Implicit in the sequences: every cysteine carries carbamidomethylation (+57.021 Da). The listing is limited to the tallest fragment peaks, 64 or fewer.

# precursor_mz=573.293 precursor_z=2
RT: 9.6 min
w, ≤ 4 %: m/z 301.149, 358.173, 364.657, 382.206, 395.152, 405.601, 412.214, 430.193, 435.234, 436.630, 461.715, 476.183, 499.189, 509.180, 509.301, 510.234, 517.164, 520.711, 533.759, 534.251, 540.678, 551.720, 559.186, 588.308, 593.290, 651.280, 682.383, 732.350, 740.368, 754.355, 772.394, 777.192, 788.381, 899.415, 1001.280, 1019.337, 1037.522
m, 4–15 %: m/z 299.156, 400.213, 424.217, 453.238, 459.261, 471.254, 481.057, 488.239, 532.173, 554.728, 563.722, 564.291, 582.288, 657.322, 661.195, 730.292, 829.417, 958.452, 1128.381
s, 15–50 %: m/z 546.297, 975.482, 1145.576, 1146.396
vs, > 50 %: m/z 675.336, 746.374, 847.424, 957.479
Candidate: AVQTAESAVNR (prob. 99%)
Formula: C46H80N16O18
Calculated mass: 1144.5836 Da
Matched intensity: 67%
Backbone bonds with an ion: 6 of 10
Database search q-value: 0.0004
Protein match: Succinate dehydrogenase [ubiquinone] flavoprotein subunit, mitochondrial (PDIGIT_LOCUS4577, A0A9W4XH75)
Specificity: one end was not made by the enzyme
Order taken from the database: A1-V2, A8-R11
Fragment assignments:
  459.261 y4
  546.297 y5
  675.336 y6
  746.374 y7
  847.424 y8
  424.217 y8^2
  975.482 y9
  488.239 y9^2
  400.213 b4
  471.254 b5
  657.322 y6-H2O
  829.417 y8-H2O
  957.479 y9-H2O
  958.452 y9-NH3
  382.206 b4-H2O
  453.238 b5-H2O
  582.288 b6-H2O
  564.291 p-H2O^2
  301.149 QTA internal
  430.193 QTAE internal

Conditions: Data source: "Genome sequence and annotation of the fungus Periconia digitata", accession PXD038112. The sample was sourced from Periconia digitata. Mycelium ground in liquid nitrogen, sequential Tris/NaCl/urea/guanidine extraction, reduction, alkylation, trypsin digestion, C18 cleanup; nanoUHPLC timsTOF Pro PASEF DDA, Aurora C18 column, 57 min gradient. Recorded for this sample: strain: Y3 (CNCM I-4278); material: mycelium. Proteolytic enzyme: trypsin. Acquisition instrument: timsTOF Pro.